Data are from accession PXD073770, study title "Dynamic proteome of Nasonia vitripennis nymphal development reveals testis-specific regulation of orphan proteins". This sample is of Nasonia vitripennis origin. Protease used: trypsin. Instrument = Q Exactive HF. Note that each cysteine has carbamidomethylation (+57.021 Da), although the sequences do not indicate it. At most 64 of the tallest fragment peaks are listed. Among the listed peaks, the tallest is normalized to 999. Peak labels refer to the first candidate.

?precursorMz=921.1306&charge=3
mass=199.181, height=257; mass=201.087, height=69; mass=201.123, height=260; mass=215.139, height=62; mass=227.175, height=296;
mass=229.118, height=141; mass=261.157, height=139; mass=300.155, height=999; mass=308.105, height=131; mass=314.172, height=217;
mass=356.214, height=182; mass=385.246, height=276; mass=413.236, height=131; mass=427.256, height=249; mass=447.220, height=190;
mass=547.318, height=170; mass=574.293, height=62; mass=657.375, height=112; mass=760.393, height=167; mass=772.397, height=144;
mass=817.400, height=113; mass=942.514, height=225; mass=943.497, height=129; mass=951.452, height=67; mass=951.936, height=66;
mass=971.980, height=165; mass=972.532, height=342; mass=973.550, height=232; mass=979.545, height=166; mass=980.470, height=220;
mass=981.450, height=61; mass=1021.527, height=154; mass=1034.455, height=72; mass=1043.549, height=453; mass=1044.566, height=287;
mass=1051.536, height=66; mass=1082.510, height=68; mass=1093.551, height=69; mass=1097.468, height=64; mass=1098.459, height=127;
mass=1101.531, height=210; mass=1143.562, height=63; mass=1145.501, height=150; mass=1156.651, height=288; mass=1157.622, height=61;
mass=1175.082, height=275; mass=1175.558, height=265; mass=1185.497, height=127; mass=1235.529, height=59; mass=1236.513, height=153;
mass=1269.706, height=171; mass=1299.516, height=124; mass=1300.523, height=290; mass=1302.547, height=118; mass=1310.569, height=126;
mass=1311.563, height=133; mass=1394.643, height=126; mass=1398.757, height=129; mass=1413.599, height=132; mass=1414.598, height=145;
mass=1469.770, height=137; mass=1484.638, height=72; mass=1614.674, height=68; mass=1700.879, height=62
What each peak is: b3 300.155, internal-AEL 314.172, internal-ELI 356.214, a4 385.246, b4 413.236, internal-AELI 427.256, internal-ADIF 447.220, y5 657.375, y6 772.397, y8 942.514, y17++ 971.980, y18++ 1021.527, y9 1043.549, y19++ 1101.531, b10-H2O 1145.501, y10 1156.651, y20++ 1175.082, y11 1269.706, y12 1398.757, y13 1469.770
Possible peptides:
#1 LADIFCVNETEAELITGIDHLM[Oxidation]LK | very high, 98%
Mods: oxidation on M22; Elemental formula: C121H197N29O40S2; Calculated monoisotopic mass: 2760.3714 Da; Precursor mass error: -0.5 ppm; Bonds covered: 13 of 23; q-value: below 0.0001; Protein match: Ribokinase (100115590, A0A7M7LIW0)